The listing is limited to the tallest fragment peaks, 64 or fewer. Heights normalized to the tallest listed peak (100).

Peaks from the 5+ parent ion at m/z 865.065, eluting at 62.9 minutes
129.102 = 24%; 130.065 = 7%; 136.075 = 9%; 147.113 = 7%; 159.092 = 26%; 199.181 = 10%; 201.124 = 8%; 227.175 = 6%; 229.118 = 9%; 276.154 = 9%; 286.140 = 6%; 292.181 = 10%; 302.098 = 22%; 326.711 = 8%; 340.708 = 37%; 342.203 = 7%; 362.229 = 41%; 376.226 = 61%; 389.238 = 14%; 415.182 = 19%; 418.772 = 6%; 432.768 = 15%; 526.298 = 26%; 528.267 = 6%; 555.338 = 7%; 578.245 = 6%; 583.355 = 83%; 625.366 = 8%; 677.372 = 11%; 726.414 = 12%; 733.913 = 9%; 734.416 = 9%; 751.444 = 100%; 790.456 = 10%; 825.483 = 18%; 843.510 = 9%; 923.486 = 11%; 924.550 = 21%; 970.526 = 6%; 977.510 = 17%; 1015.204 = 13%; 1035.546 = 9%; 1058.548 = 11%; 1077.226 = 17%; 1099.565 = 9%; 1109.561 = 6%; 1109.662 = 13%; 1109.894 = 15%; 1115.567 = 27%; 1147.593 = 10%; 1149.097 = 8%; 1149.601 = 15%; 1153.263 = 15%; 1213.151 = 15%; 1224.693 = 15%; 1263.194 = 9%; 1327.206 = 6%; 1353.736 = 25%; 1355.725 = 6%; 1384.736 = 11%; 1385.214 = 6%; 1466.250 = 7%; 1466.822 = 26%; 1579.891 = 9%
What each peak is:
129.10 → a2
136.08 → imm Y
147.11 → y1
159.09 → imm W
199.18 → int(II-CO)
201.12 → int(VT)
227.18 → int(II)
229.12 → int(ID)
276.15 → y2
286.14 → int(IDG)
292.18 → b6++
302.10 → int(DGE)
340.71 → b7++
342.20 → int(IID)
376.23 → b8++
389.24 → y3
415.18 → int(IDGE)
432.77 → b9++
526.30 → y4
555.34 → y10++
583.36 → b6
625.37 → y5
677.37 → y12++
726.41 → y6
733.91 → y13++
734.42 → b8-NH3
751.44 → b8
790.46 → y14++
825.48 → y7
924.55 → y8
970.53 → y17++
977.51 → y25+++
1015.20 → y26+++
1077.23 → y28+++
1099.57 → y19++
1109.66 → y10
1115.57 → y29+++
1149.10 → y20++
1149.60 → y20++ isotope
1153.26 → y30+++
1213.15 → y21++
1224.69 → y11
1327.21 → y23++
1353.74 → y12
1466.82 → y13
1579.89 → y14
Assignment: VGLKGQPAIIDGELYNEVKVEESSWLIEDGKVVTVHLEK
How sure: 0.99
Modified residues: none; Elemental formula: C195H314N48O62; Calculated mass: 4320.2893 Da; Residues the ladder does not order: V1-Q6, G12-E13, Y15-N16, E17-V18, S23-W25, G30-K31

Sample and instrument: The sample originates from Homo sapiens. enzyme=trypsin. Frag. method: HCD.